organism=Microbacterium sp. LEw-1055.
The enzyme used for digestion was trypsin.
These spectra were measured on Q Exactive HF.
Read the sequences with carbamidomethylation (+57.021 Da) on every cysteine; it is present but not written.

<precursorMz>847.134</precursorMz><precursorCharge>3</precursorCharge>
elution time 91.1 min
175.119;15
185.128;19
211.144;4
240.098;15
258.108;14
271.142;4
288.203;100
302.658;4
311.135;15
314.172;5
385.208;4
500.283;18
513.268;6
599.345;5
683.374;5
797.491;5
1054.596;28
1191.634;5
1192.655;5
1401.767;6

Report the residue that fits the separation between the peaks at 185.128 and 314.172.
The residue matching the gap of 129.044 is glutamate (E), residue mass 129.043.

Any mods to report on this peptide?
No, there is none to report.

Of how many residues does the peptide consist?
It contains 25 residues.

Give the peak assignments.
175.119 y_1
288.203 y_2
500.283 y_4
599.345 y_5
797.491 y_7
1054.596 y_10
1191.634 y_11
1401.767 y_13
185.128 b_2
314.172 b_3
513.268 b_5
683.374 b_7
211.144 internal-PL
240.098 internal-EQ-H2O
258.108 internal-EQ
271.142 internal-QAA

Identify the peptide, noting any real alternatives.
ALEQAAVVTGPTPLHGAEVVVPDLR (confidence 0.99)